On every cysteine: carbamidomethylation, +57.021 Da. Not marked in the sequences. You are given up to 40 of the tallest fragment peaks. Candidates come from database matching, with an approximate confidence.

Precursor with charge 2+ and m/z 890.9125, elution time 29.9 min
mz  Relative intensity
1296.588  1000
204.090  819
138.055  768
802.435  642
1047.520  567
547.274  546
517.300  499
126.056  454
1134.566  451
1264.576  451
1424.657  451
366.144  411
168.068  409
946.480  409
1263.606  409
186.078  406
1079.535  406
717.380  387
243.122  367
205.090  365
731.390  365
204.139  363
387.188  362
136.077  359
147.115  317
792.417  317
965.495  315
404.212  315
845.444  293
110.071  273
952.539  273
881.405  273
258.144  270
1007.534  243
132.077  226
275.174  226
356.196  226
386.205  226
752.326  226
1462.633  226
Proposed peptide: EINQGCNYADVIEQK - almost certain, 99%
Modifications: only the fixed ones | Formula: C74H117N21O28S | Monoisotopic mass: 1779.8098 Da | Explained intensity: 38% | Cleavages seen: 10 of 14 | Protein match: Salivary lipocalin (TSGP1, F6K8G8) | Protein positions: 183-197 | Stretches of unproven order: E1-N3, G5-C6, D10-V11
Annotation: 136.077: immonium Y, 147.115: y1, 258.144: y2-NH3, 275.174: y2, 356.196: INQ internal, 386.205: y3-H2O, 387.188: y3-NH3, 404.212: y3, 517.300: y4, 731.390: y6, 802.435: y7, 965.495: y8, 1079.535: y9, 1296.588: y11, 1424.657: y12

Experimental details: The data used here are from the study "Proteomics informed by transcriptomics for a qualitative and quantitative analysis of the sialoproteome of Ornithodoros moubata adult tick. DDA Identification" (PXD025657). organism=Ornithodoros moubata. Saliva of adult Ornithodoros moubata ticks was analysed separately for females and males to characterise the salivary proteome. Three biological replicate saliva pools per sex were run by label-free DDA LC-MS/MS. Sample conditions: material: saliva; time: adult. The proteins underwent trypsin digestion. Acquisition was done on TripleTOF 6600.